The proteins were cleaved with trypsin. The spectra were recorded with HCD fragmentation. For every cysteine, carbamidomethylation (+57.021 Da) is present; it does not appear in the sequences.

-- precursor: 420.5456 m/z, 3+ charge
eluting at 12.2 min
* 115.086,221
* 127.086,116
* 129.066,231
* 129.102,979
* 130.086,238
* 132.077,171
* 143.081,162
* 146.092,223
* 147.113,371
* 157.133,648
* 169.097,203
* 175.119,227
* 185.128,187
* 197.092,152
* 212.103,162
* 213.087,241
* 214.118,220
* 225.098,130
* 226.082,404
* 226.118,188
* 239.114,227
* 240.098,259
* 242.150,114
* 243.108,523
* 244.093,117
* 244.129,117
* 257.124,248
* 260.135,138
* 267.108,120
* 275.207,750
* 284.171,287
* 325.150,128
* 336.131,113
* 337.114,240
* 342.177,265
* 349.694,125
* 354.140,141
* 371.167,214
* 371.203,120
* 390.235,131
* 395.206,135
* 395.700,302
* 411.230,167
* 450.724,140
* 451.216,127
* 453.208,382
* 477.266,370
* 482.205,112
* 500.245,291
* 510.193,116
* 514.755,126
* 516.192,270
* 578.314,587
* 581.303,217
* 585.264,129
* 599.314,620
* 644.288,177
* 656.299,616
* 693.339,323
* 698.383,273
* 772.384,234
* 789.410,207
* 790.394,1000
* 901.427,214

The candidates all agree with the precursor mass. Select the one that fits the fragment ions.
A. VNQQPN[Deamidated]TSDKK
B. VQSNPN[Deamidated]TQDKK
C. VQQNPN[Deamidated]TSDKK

Choice A, VNQQPN[Deamidated]TSDKK. Matched b and y ions stand at 10 for A, 3 for B and 8 for C.

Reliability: very strong, 99%
Assigned peaks: y1-H2O at 129.10, y1-NH3 at 130.09, y1 at 147.11, b2-NH3 at 197.09, b2 at 214.12, y2 at 275.21, b3-NH3 at 325.15, b3 at 342.18, int(NQQ) at 371.17, y3 at 390.24, y7++ at 395.70, y8-H2O++ at 450.72, y8-NH3++ at 451.22, b4-NH3 at 453.21, y4 at 477.27, y9-H2O++ at 514.76, int(PN[Deamidated]TSD) at 516.19, y5 at 578.31, int(PN[Deamidated]TSDK) at 644.29, y6 at 693.34, y7-H2O at 772.38, y7 at 790.39, y8-NH3 at 901.43